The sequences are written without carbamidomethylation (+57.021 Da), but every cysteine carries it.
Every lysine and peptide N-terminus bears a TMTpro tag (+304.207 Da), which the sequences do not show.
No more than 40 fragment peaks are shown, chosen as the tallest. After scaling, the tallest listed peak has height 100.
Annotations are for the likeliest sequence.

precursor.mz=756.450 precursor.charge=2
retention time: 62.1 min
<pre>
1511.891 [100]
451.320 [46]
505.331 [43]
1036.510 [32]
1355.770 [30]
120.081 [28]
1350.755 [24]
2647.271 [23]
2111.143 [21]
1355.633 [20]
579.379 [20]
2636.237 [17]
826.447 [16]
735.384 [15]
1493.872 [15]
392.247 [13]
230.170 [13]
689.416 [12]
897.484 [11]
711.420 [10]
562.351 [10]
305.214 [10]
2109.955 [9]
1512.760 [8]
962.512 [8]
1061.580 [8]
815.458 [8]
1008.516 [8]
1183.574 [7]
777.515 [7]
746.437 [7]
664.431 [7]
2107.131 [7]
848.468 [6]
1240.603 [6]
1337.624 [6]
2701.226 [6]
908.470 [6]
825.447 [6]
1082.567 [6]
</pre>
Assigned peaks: prec = 1511.891, y1 = 451.320, b4 = 735.384, a1 = 392.247, intact tag = 305.214, b6 = 962.512, b7 = 1061.580, y4 = 777.515, y3 = 664.431, b5 = 848.468
Rank 1: DSLDINVK [high]
Mods: only the fixed ones | Bonds covered: 4 of 7 | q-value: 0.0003 | From protein: Endophilin-A3 (Sh3gl3, O35180) | Residues whose order the peaks leave open: D1-D4

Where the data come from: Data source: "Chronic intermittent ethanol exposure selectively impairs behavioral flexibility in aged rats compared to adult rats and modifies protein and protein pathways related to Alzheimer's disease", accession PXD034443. The sample analysed here came from Rattus norvegicus. The sample: material: hippocampus; time: young adult (8 weeks old at start); tmt mix: ethanol gavage and water gavage rats; fraction: 24. The digesting enzyme was trypsin. Acquired on Q Exactive HF.